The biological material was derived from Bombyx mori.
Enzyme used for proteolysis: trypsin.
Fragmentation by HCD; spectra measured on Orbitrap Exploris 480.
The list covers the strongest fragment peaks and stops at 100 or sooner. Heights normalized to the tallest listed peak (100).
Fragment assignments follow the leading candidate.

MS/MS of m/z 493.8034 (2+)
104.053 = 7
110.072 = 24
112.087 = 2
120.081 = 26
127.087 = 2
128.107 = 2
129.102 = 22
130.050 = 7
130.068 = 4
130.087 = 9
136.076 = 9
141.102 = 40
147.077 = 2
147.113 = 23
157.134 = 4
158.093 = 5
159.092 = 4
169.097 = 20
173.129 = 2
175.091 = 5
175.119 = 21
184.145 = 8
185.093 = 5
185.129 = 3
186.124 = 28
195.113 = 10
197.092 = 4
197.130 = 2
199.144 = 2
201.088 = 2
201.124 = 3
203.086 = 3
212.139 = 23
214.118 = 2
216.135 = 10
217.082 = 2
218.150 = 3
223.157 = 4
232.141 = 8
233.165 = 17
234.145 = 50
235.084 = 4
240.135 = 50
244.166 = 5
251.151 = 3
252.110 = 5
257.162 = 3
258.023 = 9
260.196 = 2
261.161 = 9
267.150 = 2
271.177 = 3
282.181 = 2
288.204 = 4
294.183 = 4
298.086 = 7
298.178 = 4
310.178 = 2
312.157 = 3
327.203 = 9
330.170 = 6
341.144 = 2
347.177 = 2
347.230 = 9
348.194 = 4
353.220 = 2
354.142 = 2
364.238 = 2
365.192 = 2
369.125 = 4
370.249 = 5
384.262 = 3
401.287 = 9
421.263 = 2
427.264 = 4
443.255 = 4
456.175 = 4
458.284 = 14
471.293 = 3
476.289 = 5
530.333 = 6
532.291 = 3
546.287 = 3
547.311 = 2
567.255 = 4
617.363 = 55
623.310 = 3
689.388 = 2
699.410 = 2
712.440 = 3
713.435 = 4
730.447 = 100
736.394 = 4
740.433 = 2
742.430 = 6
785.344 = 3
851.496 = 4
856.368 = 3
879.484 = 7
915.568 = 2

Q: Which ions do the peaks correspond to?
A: 175.12 = y1 +R, 288.20 = y2 +L, 401.29 = y3 +L, 530.33 = y4 +E, 617.36 = y5 +S, 730.45 = y6 +L, 915.57 = y7 +K(+57.02), 458.28 = y7++, 257.16 = b2 +AK(+57.02), 370.25 = b3 +L, 699.41 = b6 +SEL, 158.09 = y1-NH3, 271.18 = y2-NH3, 384.26 = y3-NH3, 712.44 = y6-H2O, 240.14 = b2-NH3, 353.22 = b3-NH3, 312.16 = int LSE-H2O, 330.17 = int LSE, 112.09 = imm R-NH3

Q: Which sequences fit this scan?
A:
1. AK(+57.02)LSELLR | strong

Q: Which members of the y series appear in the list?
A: y1, y2, y3, y4, y5, y6 and y7.